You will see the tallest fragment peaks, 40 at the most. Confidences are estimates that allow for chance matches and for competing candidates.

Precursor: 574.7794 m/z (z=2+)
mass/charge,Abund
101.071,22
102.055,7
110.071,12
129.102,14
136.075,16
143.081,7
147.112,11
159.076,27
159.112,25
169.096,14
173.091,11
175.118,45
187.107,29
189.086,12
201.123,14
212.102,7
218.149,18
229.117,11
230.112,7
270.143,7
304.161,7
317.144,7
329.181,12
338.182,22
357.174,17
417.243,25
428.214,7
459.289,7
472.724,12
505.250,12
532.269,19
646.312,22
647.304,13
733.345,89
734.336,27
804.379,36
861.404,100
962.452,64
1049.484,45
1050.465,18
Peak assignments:
- 102.055: E immonium
- 159.076: int TG
- 159.112: a2
- 169.096: b2-H2O
- 175.118: y1
- 187.107: b2
- 189.086: int ST
- 201.123: int DI-CO
- 212.102: int TGA-H2O
- 229.117: int DI
- 230.112: int TGA
- 270.143: b3-H2O
- 304.161: y2
- 317.144: int STGA
- 417.243: y3
- 472.724: y9-H2O++
- 532.269: y4
- 646.312: y5
- 733.345: y6
- 804.379: y7
- 861.404: y8
- 962.452: y9
- 1049.484: y10
Best hit: VSTGASNDIER (firm)
Modified residues: none; Elemental formula: C45H77N15O20; Theoretical neutral mass: 1147.5469 Da; Bonds covered: 10 of 10; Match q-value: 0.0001; Source protein: ATP-dependent zinc metalloprotease FtsH (ftsH, Q9KU86); Residues: 489-499; Protein's organism: Vibrio cholerae; Residues whose order the peaks leave open: none

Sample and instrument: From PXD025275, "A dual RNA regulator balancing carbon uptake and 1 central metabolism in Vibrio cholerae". Taxonomy: Vibrio cholerae O1 biovar El Tor str. N16961. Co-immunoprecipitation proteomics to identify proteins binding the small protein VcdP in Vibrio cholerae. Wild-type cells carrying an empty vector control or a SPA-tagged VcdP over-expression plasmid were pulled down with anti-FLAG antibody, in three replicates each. Anti-FLAG co-immunoprecipitation from mid-log LB cultures; SP3 cleanup, reduction, alkylation, trypsin digestion; nanoLC on Acclaim PepMap C18 (50 cm) coupled to Q Exactive Plus; Proteome Discoverer SequestHT search. The sample: material: cell lysate immunoprecipitate; genotype: wild type with empty vector control; treatment: anti-FLAG pull-down; medium: LB; time: mid-log phase. Digestion was done with trypsin. Instrument: Q Exactive Plus, HCD.